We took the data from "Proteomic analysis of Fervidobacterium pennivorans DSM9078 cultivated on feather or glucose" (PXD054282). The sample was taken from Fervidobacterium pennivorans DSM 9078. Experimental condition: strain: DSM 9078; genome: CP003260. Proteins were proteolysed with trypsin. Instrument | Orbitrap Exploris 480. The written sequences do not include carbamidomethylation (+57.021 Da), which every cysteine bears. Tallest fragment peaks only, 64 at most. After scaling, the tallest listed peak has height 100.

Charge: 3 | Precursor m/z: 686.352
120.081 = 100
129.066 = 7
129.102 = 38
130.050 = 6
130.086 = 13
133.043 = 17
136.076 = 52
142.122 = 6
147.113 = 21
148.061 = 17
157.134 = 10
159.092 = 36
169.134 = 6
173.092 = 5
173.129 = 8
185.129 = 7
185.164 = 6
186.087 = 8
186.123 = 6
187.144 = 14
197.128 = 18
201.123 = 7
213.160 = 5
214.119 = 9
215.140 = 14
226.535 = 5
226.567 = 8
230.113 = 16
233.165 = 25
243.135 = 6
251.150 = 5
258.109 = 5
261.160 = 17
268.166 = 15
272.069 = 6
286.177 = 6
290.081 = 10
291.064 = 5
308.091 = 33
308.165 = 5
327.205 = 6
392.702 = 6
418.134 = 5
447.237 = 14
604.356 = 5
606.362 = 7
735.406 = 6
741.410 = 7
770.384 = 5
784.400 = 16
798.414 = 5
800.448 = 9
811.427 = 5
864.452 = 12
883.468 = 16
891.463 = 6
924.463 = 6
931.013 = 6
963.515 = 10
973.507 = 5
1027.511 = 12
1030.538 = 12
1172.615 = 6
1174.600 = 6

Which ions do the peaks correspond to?
147.11 y_1 +K, 268.17 y_4^2 +M(+15.99)KL, 606.36 y_5 +A, 735.41 y_6 +E, 864.45 y_7 +E, 1027.51 y_8 +Y, 784.40 b_7, 392.70 b_7^2, 883.47 b_8 +V, 1030.54 b_9 +F, 129.10 y_1-H2O, 130.09 y_1-NH3, 800.45 y_7-CH4SO, 963.52 y_8-CH4SO, 120.08 imm. F, 136.08 imm. Y

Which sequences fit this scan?
IGHTFIDVFYEEAM(+15.99)KLK (firm)

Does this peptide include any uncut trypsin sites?
1 missed, following K15.

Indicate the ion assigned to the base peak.
You are looking at imm. F at m/z 120.081, which corresponds to the immonium ion of phenylalanine.

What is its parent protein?
GMP synthase [glutamine-hydrolyzing] (guaA, H9UA61), residues 297 to 313.